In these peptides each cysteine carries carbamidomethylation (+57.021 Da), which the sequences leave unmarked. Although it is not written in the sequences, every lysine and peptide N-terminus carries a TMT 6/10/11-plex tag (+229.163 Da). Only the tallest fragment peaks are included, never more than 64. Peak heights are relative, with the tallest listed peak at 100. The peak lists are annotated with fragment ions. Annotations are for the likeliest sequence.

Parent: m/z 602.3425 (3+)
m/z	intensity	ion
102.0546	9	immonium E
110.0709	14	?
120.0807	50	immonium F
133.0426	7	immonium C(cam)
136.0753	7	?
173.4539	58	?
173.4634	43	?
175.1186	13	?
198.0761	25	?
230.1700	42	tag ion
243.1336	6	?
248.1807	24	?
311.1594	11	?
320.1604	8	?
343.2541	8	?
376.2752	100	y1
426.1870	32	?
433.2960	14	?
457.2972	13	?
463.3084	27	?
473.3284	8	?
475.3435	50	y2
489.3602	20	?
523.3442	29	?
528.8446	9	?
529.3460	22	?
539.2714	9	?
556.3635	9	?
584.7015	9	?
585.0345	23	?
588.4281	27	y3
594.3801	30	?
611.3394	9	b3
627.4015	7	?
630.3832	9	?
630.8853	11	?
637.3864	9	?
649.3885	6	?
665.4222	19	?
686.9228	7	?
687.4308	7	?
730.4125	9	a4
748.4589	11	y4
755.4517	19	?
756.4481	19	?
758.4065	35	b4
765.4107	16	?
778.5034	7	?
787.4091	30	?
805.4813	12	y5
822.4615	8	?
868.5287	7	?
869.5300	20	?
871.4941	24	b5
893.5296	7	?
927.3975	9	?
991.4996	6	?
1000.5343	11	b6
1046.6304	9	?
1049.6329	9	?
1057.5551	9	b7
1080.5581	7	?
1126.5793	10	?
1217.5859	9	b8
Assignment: FFSFIEGCLVK
Confidence: firm, 99%
Modifications: only the fixed ones
Molecular formula: C81[13C]8H135N15[15N]2O20S
Matched intensity: 36%
Bonds covered: 8 of 10

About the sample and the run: The sample was sourced from Homo sapiens. Proteolytic enzyme: trypsin. The instrument was Orbitrap Fusion, and the fragmentation method was HCD.